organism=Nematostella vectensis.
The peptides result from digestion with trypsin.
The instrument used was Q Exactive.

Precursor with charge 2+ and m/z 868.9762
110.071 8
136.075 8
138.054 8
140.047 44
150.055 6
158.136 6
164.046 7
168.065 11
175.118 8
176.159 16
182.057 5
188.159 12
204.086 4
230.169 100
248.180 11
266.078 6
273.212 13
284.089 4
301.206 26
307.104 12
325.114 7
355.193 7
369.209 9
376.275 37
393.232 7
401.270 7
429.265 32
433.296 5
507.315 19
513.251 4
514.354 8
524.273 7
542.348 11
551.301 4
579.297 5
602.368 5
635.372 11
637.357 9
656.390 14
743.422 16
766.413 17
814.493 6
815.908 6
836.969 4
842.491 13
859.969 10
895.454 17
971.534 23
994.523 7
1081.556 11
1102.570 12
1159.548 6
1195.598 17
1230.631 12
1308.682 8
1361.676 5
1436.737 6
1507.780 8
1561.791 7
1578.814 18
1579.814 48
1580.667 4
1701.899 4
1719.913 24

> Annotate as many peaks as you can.
376.275 (y1), 507.315 (y2), 635.372 (y3), 766.413 (y4), 895.454 (y5), 994.523 (y6), 1081.556 (y7), 1195.598 (y8), 1308.682 (y9), 1436.737 (y10), 301.206 (b1), 429.265 (b2), 542.348 (b3), 656.390 (b4), 743.422 (b5), 842.491 (b6), 971.534 (b7), 1102.570 (b8), 1230.631 (b9), 1361.676 (b10), 273.212 (a1), 401.270 (a2), 514.354 (a3), 814.493 (a6), 859.969 (parent-H2O++), 230.169 (whole tag)

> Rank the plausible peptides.
1. (+229.16)-AQLNSVEMQMK(+229.16), probability 99%

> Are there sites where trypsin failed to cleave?
The peptide contains none.

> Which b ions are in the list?
b1, b2, b3, b4, b5, b6, b7, b8, b9 and b10.

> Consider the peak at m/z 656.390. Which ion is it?
It is b4 at m/z 656.390: the first 4 residues (AQLN), charge 1+.